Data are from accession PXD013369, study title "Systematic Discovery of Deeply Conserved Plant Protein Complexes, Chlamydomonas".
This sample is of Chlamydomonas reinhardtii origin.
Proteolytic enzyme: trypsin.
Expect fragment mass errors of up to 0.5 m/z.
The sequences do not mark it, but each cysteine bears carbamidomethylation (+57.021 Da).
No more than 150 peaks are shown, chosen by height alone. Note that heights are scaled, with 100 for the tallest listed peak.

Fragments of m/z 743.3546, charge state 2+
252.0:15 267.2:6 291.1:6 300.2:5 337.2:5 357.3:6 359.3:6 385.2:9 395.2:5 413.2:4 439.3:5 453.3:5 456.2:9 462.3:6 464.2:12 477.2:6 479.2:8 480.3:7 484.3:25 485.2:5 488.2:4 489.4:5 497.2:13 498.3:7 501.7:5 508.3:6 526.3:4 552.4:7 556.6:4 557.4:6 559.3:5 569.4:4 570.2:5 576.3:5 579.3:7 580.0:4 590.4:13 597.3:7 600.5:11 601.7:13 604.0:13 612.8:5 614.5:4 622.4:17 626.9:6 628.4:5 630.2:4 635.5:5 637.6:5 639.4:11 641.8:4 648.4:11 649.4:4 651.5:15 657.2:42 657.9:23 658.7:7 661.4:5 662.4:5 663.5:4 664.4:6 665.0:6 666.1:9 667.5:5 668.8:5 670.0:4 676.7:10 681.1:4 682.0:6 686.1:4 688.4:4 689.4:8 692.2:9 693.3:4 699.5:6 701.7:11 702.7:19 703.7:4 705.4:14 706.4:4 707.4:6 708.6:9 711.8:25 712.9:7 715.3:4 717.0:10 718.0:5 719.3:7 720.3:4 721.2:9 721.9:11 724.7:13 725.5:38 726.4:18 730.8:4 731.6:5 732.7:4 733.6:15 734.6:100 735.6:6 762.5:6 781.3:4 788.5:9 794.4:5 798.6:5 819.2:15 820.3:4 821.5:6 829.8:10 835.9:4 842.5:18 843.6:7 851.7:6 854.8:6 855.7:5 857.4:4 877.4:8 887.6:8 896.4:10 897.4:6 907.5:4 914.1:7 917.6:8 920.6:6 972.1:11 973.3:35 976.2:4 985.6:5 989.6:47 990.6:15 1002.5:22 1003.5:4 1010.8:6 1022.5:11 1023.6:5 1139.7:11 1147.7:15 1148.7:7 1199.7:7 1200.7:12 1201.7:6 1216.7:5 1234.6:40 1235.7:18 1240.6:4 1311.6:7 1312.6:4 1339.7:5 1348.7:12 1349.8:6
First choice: HNSGTPAEIDSMVK
Estimated probability: 99%
Elemental formula: C61H100N18O23S
Precursor error: +1.1 ppm
Share of listed intensity explained: 28%
Bonds covered: 10 of 13
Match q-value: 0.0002
Source protein: Glycine cleavage system P protein (CHLRE_12g534800v5, A8IVM9)
Position in protein: 84-97
Taxon: Chlamydomonas reinhardtii
Neutral mass: 1484.695 Da
Order taken from the database: G4-T5, P6-A7, S11-M12
Annotation: parent-H2O++ (734.6), y_9 (989.6), y_12 (1234.6), y_12 isotope (1235.7), b_2 (252.0), y_9 isotope (990.6), y_11 (1147.7), b_5 (497.2), y_4 (464.2), y_13 (1348.7), b_10 (1022.5), b_7-NH3 (648.4), y_6 (692.2), b_5-H2O (479.2), y_11 isotope (1148.7), y_5 (579.3), y_7 (821.5), y_13 isotope (1349.8), y_12-H2O (1216.7), b_10 isotope (1023.6), b_8 (794.4), b_6-H2O (576.3), b_13 (1339.7), b_12 (1240.6), b_7-NH3 isotope (649.4), b_9 (907.5), y_6 isotope (693.3)